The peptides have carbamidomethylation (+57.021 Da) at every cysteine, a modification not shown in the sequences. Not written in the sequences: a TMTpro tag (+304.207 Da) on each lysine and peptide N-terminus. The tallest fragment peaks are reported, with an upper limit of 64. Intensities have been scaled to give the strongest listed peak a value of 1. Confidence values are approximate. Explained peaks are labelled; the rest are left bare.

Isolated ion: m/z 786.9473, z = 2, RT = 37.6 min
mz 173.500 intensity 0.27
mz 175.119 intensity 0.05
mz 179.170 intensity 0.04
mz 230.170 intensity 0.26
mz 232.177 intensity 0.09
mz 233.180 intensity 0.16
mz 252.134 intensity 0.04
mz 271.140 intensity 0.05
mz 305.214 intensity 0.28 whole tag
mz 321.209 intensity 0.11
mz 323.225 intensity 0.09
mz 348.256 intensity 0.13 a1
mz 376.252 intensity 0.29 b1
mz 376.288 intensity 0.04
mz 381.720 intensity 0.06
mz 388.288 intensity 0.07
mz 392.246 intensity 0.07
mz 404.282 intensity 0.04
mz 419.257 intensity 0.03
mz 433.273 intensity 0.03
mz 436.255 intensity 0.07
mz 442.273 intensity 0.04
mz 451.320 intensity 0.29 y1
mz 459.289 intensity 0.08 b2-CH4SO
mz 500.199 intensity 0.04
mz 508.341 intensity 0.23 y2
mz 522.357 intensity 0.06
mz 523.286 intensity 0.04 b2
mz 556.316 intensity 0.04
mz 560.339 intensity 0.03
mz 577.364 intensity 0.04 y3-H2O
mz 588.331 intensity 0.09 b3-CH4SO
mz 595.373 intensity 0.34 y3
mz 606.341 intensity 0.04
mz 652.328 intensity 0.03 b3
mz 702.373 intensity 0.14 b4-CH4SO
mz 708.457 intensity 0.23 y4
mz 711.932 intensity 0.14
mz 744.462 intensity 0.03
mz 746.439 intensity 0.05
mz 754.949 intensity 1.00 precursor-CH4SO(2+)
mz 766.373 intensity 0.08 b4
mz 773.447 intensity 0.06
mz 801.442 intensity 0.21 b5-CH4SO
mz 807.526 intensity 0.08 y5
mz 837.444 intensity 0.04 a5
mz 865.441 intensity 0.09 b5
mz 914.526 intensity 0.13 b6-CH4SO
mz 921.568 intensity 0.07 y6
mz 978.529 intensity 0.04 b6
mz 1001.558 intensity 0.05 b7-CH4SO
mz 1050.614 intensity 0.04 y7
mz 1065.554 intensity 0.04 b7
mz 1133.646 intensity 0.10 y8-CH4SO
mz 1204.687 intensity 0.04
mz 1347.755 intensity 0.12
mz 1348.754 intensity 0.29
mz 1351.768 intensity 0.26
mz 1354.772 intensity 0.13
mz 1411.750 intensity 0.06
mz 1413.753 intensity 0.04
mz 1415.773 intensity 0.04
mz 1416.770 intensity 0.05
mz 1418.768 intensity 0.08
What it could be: {"AM[Oxidation]ENVLSGK": "almost certain"}
Formula: C55[13C]14H119N13[15N]4O21S; Monoisotopic mass: 1571.8838 Da; Explained intensity: 56%; Cleavages seen: 8 of 8; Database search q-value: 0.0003; Protein match: NADH dehydrogenase [ubiquinone] 1 alpha subcomplex subunit 2 (Ndufa2, D3ZS58); Residues: 89-97; Protein's organism: Rattus norvegicus; Order not fixed by the main ion series: none

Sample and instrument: Derived from Rattus norvegicus. Experimental condition: material: whole brain. Peptides were generated by digestion with trypsin. The spectra come from Orbitrap Fusion, and fragmentation was by HCD.